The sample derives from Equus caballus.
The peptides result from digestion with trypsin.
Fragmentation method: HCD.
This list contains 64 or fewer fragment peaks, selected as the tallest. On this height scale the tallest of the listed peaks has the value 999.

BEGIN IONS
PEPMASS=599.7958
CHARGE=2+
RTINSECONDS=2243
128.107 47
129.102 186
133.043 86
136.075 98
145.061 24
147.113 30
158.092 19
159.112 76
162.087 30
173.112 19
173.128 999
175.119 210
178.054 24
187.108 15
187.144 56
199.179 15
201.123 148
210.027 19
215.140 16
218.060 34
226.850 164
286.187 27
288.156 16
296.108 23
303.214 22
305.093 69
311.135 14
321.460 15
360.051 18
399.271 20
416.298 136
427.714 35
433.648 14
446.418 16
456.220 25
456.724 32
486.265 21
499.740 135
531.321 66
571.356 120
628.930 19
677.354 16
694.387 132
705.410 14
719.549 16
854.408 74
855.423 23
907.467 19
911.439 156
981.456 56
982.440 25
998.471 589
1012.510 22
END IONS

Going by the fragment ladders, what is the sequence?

The precursor sits at m/z 599.7958 with charge 2+, so the neutral mass is 1197.577 Da.

y series (read from the C-terminus; start 19.018, water plus a proton):
y1 175.119: +156.101 = R
y2 303.214: +128.095 = K
y3 416.298: +113.084 = L/I
y4 531.321: +115.023 = D
y5 694.387: +163.066 = Y
y7 911.439: +217.052 = perhaps C(+57.02) + G (order unknown)
y8 998.471: +87.032 = S
Gap from the last y ion to MH+: 200.11 = perhaps L/I + S, or T + V (order unknown)

Take a proton (1.007) as the start and read the b series from the N-terminus:
b2 201.123: +200.116 = perhaps L/I + S, or T + V (order unknown)
b3 288.156: +87.033 = S

So far the sequence reads [gap 200.116]S[gap 217.052]YDLKR, with masses in place of the unread parts. Mass does not tell L from I, so L stands for either.

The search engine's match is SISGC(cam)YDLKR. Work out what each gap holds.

200.116 Da is SI, whose residues add up to 200.116.
217.052 Da is GC(cam), whose residues add up to 217.052.
Calculated mass 1197.581 Da; observed 1197.577 Da.

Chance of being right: 99%
Fragment assignments:
133.043 immonium C(cam)
136.075 immonium Y
145.061 int. SG
158.092 y1-NH3
173.128 a2
175.119 y1
201.123 b2
218.060 int. GC(cam)
286.187 y2-NH3
288.156 b3
303.214 y2
305.093 int. SGC(cam)
399.271 y3-NH3
416.298 y3
427.714 y6²⁺
456.220 y7²⁺
499.740 y8²⁺
531.321 y4
677.354 y5-NH3
694.387 y5
911.439 y7
998.471 y8